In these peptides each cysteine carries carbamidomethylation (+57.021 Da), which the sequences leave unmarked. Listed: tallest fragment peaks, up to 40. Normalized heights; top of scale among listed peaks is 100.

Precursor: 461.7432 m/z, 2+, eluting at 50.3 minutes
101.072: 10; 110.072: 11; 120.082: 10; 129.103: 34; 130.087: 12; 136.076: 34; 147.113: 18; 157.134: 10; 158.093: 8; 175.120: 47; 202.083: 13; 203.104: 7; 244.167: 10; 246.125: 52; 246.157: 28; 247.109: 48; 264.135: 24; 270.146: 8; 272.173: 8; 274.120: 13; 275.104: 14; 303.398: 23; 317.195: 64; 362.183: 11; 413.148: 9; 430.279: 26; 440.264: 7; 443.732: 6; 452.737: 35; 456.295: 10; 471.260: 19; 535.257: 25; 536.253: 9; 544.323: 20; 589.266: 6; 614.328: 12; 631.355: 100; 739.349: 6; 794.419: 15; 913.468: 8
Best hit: QYSNIAAR - confident, 99%
Theoretical neutral mass: 921.4668 Da
Error: +5.4 ppm
Bonds covered: 7 of 7
Precursor neutral mass: 921.472 Da
Peak labels: a(1)+ 101.072 | imm Y 136.076 | y(1)-NH3+ 158.093 | y(1)+ 175.120 | SN internal 202.083 | y(2)+ 246.157 | a(2)+ 264.135 | b(2)-H2O+ 274.120 | b(2)-NH3+ 275.104 | y(3)+ 317.195 | y(4)+ 430.279 | prec-H2O++ 452.737 | y(5)+ 544.323 | b(5)-NH3+ 589.266 | y(6)-NH3+ 614.328 | y(6)+ 631.355 | y(7)+ 794.419

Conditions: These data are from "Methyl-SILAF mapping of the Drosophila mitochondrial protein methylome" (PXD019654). Sample species: Drosophila melanogaster. Digestion enzyme: trypsin. Fragmented using HCD.